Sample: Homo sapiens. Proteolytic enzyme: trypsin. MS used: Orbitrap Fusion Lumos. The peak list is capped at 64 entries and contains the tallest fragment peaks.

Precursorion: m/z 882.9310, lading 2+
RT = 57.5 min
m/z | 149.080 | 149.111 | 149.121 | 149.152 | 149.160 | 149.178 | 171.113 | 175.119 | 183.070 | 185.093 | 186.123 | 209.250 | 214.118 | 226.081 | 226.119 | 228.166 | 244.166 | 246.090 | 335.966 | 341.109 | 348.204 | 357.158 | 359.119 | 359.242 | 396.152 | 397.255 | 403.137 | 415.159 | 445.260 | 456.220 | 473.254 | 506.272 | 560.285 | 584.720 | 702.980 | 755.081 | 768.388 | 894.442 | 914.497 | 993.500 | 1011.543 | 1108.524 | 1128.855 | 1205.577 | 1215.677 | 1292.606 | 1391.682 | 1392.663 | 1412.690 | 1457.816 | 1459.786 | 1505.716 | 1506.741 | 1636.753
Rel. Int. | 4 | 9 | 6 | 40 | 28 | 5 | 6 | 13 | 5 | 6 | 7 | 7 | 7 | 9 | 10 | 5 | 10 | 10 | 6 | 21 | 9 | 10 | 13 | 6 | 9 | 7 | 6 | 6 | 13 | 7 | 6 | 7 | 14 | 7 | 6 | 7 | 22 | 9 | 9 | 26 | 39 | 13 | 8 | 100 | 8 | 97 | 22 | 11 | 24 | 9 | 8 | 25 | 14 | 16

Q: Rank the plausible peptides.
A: KMNVSPDVNYEELAR (0.99)

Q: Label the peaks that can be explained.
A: y1 (175.119), y3 (359.242), y7 (894.442), y8 (993.500), y9 (1108.524), y10 (1205.577), y11 (1292.606), y12 (1391.682), y13 (1505.716), y14 (1636.753), b4 (473.254), b5 (560.285), b3-NH3 (357.158), b4-NH3 (456.220), a4 (445.260), int(SP) (185.093), int(NV-CO) (186.123), int(NV) (214.118), int(MN) (246.090)

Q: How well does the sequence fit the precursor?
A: Calculated m/z 882.9329 implies an error of -2.1 ppm.

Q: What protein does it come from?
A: 26S proteasome regulatory subunit 6A (PSMC3, P17980), residues 372 to 386.

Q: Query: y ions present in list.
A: y1, y3, y7, y8, y9, y10, y11, y12, y13 and y14.

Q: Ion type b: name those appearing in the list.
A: b4 and b5.